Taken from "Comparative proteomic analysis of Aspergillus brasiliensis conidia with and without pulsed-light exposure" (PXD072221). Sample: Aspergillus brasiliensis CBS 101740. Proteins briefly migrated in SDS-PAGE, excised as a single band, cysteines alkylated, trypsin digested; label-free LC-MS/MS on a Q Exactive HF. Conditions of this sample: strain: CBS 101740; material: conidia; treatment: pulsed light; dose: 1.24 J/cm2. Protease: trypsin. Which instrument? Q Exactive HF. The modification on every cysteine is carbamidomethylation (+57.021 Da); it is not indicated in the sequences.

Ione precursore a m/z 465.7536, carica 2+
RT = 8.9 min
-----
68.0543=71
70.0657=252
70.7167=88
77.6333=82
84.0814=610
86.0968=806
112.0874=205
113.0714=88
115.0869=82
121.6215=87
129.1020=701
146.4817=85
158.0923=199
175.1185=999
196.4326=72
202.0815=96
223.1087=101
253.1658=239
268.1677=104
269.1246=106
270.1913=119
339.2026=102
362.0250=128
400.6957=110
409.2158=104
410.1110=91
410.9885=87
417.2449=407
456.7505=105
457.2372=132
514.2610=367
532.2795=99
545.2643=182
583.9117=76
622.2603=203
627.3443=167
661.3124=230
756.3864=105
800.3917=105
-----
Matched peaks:
y(1)	175.1185
L/I immonium	86.0968
y(3)	417.2449
b(4)	514.2610
b(2)-NH3	253.1658
y(5)	661.3124
R-NH3 immonium	112.0874
y(1)-NH3	158.0923
b(5)	627.3443
prec-NH3(2+)	457.2372
b(2)	270.1913
y(6)-NH3(2+)	400.6957
prec-H2O(2+)	456.7505
b(6)	756.3864
y(6)-NH3	800.3917
Best hit: IREDLER
Probability: 99%
Mods: none
Formula: C38H67N13O14
Monoisotopic mass: 929.4930 Da
Share of listed intensity explained: 54%
Precursor neutral mass: 929.493 Da
Residues the ladder does not order: I1-R2, E3-D4